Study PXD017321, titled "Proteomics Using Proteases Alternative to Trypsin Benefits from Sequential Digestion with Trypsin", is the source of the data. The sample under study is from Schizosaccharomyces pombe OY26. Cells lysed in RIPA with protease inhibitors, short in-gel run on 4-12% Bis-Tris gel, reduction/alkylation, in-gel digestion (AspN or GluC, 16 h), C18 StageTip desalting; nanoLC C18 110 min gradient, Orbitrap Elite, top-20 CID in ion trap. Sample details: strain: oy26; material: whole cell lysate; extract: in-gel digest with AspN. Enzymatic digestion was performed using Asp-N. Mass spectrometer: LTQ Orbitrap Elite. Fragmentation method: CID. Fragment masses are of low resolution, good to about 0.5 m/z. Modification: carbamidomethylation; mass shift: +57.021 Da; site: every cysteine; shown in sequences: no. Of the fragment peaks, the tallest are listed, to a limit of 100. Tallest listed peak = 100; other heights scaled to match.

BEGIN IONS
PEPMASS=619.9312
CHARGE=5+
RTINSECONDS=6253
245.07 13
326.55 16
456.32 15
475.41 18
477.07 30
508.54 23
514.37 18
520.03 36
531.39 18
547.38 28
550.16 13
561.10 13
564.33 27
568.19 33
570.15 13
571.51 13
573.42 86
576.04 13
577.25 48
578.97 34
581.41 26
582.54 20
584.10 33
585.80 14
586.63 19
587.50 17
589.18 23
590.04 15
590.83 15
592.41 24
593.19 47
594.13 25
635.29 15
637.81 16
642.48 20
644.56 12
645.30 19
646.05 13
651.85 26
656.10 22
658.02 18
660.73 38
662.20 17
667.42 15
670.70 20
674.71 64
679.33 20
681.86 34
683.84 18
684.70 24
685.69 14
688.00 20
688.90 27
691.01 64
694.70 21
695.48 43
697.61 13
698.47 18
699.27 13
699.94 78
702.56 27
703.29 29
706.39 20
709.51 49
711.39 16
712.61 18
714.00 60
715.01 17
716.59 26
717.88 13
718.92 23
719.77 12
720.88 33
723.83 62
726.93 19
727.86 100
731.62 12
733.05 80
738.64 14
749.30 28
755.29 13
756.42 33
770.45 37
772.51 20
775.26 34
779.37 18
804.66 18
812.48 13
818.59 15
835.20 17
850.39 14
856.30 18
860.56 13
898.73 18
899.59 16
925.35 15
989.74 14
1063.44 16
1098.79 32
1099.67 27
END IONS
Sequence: DEEKAAREKLEKEYEEFAKQLKTILG
Match probability: 0.99
Monoisotopic mass: 3094.6186 Da; Precursor mass error: +0.3 ppm; Explained intensity: 13%; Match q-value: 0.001; From protein: Heat shock protein 90 homolog (swo1, P41887); Location: 530-555; Taxon: Schizosaccharomyces pombe; Order taken from the database: D1-E2, E3-A5, A6-K12, F17-A18, K22-G26
Peak assignments: 245.07 is b2+ | 531.39 is y5+ | 573.42 is b5+ | 644.56 is y6+ | 733.05 is b18+++ | 770.45 is y13++ | 772.51 is y7+ | 835.20 is y14++ | 860.56 is b14++ | 989.74 is b16++ | 1098.79 is b18++